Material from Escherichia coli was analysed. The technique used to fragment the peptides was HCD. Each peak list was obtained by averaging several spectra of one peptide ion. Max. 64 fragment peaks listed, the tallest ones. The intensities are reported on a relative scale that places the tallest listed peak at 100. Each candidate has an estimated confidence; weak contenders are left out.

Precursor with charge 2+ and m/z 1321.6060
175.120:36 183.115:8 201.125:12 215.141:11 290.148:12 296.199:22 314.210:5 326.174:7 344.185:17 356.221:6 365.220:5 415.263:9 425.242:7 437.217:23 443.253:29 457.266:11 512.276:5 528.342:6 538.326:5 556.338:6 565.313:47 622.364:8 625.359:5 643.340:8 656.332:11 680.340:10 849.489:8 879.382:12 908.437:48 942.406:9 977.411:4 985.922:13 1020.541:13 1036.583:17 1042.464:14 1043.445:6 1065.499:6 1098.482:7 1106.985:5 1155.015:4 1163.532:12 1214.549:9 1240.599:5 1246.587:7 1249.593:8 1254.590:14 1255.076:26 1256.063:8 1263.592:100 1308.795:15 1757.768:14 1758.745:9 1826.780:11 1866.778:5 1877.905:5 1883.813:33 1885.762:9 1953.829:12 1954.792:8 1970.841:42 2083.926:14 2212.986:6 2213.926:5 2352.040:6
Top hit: VTLELSGC[Carbamidomethyl]PIDANGFC[Carbamidomethyl]PMDKFDR (prob. 90%)
Formula: C113H176N30O37S3 | Bonds covered: 10 of 22 | Residues the ladder does not order: V1-T2, S6-C16, P17-M18
Interpreted peaks: 908.437 -> y7, 565.313 -> y4, 175.120 -> y1, 443.253 -> b4, 437.217 -> y3, 296.199 -> b3-H2O, 344.185 -> int(TLE), 290.148 -> y2, 201.125 -> b2, 215.141 -> int(TL), 457.266 -> int(TLEL), 680.340 -> y5, 415.263 -> a4, 183.115 -> b2-H2O, 425.242 -> b4-H2O, 326.174 -> int(PID), 356.221 -> int(LEL), 556.338 -> b5, 528.342 -> a5, 625.359 -> b6-H2O, 538.326 -> b5-H2O, 314.210 -> b3